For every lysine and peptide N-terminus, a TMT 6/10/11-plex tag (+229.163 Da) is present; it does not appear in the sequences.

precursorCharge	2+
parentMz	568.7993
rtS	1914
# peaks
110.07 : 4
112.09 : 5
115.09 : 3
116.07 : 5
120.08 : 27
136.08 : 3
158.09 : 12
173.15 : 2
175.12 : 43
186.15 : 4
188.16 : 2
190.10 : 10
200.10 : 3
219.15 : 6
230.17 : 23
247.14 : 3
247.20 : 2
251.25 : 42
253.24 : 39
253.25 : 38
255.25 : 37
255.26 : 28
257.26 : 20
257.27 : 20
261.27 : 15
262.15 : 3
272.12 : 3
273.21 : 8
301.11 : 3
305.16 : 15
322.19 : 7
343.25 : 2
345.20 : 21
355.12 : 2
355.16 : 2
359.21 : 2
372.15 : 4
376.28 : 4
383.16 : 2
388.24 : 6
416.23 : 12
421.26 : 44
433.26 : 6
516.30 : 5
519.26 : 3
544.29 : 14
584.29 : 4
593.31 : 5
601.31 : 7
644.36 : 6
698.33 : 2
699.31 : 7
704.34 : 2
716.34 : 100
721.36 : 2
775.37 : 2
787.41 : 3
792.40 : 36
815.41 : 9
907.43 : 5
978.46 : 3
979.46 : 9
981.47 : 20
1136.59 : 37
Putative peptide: DAQGDVFR (0.99)
Mods: only the fixed ones
Calculated mass: 1135.5825 Da
Explained intensity: 58%
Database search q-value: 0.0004
Residues whose order the peaks leave open: none
Fragment matches: 716.34: b5+, 421.26: y3+, 175.12: y1+, 1136.59: precursor+, 792.40: y7+, 120.08: imm. F, 230.17: intact tag, 345.20: b1+, 305.16: y2-NH3+, 544.29: b3+, 158.09: y1-NH3+, 416.23: b2+, 815.41: b6+, 322.19: y2+, 699.31: b5-NH3+, 601.31: b4+, 388.24: a2+, 219.15: internal-VF-CO, 112.09: imm. R-NH3, 593.31: y5+, 516.30: a3+, 372.15: internal-AQGD, 584.29: b4-NH3+, 301.11: internal-QGD, 200.10: internal-AQ, 247.14: internal-VF, 272.12: internal-GDV, 519.26: y4-NH3+, 787.41: a6+, 704.34: y6-NH3+, 721.36: y6+, 698.33: b5-H2O+, 775.37: y7-NH3+

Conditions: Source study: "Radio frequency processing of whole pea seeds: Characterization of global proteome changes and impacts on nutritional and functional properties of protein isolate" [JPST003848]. organism=Lathyrus oleraceus subsp. oleraceus. Protease for the digest: trypsin. Recorded on Q Exactive.